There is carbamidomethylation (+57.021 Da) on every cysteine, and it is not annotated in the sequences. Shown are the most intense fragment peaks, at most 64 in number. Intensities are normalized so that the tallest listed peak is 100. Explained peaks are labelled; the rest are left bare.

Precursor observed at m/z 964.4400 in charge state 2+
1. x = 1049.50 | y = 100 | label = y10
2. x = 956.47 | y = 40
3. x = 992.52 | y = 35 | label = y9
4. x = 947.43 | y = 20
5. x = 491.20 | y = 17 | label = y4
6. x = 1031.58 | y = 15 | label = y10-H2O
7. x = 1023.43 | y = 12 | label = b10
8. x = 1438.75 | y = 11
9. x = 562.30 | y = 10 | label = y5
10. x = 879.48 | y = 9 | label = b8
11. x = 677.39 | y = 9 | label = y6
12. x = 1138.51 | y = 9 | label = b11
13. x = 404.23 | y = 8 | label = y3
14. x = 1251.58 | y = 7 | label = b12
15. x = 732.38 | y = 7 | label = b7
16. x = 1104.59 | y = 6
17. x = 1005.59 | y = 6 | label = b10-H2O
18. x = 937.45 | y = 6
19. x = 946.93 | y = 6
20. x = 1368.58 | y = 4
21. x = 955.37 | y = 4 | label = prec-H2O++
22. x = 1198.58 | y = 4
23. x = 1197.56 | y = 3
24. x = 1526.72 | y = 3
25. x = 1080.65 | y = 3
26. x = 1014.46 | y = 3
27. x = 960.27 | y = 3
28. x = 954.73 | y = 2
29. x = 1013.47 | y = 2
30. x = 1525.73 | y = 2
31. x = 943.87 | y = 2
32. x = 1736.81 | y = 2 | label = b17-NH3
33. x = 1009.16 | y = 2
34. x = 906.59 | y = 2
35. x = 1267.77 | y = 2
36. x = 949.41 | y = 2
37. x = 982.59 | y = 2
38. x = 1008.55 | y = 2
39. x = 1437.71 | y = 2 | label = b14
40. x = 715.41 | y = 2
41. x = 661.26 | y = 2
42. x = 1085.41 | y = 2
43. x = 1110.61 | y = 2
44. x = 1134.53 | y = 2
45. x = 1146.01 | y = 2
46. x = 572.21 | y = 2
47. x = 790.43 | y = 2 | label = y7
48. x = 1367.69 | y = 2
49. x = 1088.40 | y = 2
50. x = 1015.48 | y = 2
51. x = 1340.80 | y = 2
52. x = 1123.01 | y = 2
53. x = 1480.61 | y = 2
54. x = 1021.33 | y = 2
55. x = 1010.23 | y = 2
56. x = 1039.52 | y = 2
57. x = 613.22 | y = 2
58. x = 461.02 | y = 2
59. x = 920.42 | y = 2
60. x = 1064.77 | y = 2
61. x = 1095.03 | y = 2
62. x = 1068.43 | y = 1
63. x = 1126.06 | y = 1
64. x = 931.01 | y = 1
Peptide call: ELEAFAAFGSDLDASTQR [near certain]
Modified residues: none; Theoretical neutral mass: 1926.8959 Da; Precursor mass error: -15.8 ppm; Intensity explained: 60%; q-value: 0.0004; Species: Desulfococcus multivorans; Order not fixed by the main ion series: E1-A7, T16-R18

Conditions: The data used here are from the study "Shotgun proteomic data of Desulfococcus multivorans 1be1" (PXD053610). The sample material stems from Desulfococcus multivorans DSM 2059. Conditions of this sample: strain: 1be1 (DSM 2059); material: cells; extract: whole-cell lysate, tryptic digest (soluble proteins, shotgun). Proteolysis was carried out with trypsin. Source instrument: Bruker Daltonics amaZon series. The fragment scans are low resolution (about ±0.5 m/z).